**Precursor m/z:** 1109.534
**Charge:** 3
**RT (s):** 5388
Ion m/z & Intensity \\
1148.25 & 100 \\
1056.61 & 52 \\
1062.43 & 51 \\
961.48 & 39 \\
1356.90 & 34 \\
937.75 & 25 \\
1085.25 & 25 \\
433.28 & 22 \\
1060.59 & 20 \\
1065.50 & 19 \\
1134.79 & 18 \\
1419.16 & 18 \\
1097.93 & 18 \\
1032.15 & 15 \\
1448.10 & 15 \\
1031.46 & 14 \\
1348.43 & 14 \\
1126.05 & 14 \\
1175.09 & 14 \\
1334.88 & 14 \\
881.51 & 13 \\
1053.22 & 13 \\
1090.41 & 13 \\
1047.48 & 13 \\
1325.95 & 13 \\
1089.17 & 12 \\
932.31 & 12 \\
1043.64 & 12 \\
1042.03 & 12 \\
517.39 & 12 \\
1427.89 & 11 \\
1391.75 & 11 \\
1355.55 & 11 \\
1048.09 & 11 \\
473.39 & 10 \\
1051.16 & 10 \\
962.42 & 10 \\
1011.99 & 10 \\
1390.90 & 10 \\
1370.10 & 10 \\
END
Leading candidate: (tmt)-FPDDQVNNTIQNGGGDDLS(ph)NQELIGK(tmt)
Estimated confidence: toss-up, 55%
Other contenders: (tmt)-FPDDQVNNT(ph)IQNGGGDDLSNQELIGK(tmt) - long shot, 5%; none of these - toss-up, 40%
Precursor neutral mass: 3325.580 Da
Peak identities (top candidate):
- y2, 433.28
- b18-18^2, 1056.61
- b18^2, 1065.50
- b22^2, 1334.88
- b10-18, 1355.55
- y23^2, 1370.10
- b24^2, 1448.10

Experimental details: The sample under study is from Homo sapiens. Experimental condition: strain: HEK293T; material: cells; extract: phosphopeptide enrichment (Fe-NTA); fraction: 5. Digestion was done with trypsin. The peptide ions were fragmented by CID; the mass spectrometer was Orbitrap Fusion Lumos. Fragment tolerance: 0.5 m/z.